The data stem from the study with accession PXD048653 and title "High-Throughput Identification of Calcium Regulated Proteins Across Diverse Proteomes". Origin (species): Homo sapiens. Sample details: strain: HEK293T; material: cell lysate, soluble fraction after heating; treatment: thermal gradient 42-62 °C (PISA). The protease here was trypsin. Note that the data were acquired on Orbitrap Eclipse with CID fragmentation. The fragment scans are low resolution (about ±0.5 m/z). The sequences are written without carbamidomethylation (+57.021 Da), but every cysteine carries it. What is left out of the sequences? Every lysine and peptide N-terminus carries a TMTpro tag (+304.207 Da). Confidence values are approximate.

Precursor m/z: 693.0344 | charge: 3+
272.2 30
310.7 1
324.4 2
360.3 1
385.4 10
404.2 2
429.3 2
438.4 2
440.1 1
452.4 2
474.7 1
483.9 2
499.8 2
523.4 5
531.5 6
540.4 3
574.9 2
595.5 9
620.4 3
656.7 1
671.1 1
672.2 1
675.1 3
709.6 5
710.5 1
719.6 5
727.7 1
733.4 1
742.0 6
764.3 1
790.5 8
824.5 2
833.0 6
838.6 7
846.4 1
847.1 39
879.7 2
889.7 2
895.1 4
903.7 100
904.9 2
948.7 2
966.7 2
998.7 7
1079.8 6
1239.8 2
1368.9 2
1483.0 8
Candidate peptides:
#1 FAPVCSICENPIIPR (99%)
Formula: C86[13C]7H150N22[15N]2O25S2
Monoisotopic mass: 2076.0821 Da
Bonds covered: 12 of 14
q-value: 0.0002
Precursor neutral mass: 2076.081 Da
Peak annotations:
272.2 30 y2
310.7 1 unassigned
324.4 2 unassigned
360.3 1 unassigned
385.4 10 y3
404.2 2 unassigned
429.3 2 unassigned
438.4 2 unassigned
440.1 1 unassigned
452.4 2 b1
474.7 1 unassigned
483.9 2 unassigned
499.8 2 unassigned
523.4 5 b2
531.5 6 b7-H2O++
540.4 3 b7++
574.9 2 unassigned
595.5 9 y5
620.4 3 unassigned
656.7 1 unassigned
671.1 1 unassigned
672.2 1 unassigned
675.1 3 unassigned
709.6 5 y6
710.5 1 y6 13C
719.6 5 b4
727.7 1 unassigned
733.4 1 unassigned
742.0 6 b10++
764.3 1 unassigned
790.5 8 b11++
824.5 2 unassigned
833.0 6 unassigned
838.6 7 y7
846.4 1 unassigned
847.1 39 b12++
879.7 2 b5
889.7 2 unassigned
895.1 4 unassigned
903.7 100 b13++
904.9 2 unassigned
948.7 2 b6-H2O
966.7 2 b6
998.7 7 y8
1079.8 6 b7
1239.8 2 b8
1368.9 2 unassigned
1483.0 8 b10